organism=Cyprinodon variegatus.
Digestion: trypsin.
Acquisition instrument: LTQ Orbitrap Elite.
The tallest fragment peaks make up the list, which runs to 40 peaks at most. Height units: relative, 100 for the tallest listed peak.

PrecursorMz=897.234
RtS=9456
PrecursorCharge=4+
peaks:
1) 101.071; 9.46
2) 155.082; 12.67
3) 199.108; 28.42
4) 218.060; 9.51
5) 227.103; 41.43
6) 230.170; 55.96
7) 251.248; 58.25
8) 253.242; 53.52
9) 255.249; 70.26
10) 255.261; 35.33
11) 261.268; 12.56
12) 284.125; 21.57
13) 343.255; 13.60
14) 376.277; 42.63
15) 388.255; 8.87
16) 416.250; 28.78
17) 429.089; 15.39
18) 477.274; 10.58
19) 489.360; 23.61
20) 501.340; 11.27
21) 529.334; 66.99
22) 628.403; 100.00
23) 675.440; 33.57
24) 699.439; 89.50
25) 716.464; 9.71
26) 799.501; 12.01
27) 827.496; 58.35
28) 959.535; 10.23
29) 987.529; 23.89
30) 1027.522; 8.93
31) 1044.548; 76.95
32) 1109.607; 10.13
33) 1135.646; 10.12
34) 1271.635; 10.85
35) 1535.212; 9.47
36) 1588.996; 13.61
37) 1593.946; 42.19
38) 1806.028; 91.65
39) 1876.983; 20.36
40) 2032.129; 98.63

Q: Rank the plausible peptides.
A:
1) (tmt)-WIVAQC(cam)GPEVGQPEPDK(tmt)TGFQQWLK(tmt) (99%)

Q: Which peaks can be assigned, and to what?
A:
mz,ion
101.071,immonium Q
155.082,int. GP
199.108,int. PE-CO
218.060,int. C(cam)G
227.103,int. PE
230.170,cleaved tag
284.125,int. GPE
376.277,y1
388.255,a1
416.250,b1
489.360,y2
501.340,a2
529.334,b2
628.403,b3
675.440,y3
699.439,b4
799.501,a5
827.496,b5
959.535,y12-NH3(2+)
987.529,b6
1027.522,b7-NH3
1044.548,b7
1135.646,y7
1593.946,y9
1806.028,y11
2032.129,y13

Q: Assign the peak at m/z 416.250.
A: Ion b1 is the peak at m/z 416.250: the first residue (W), charge 1+.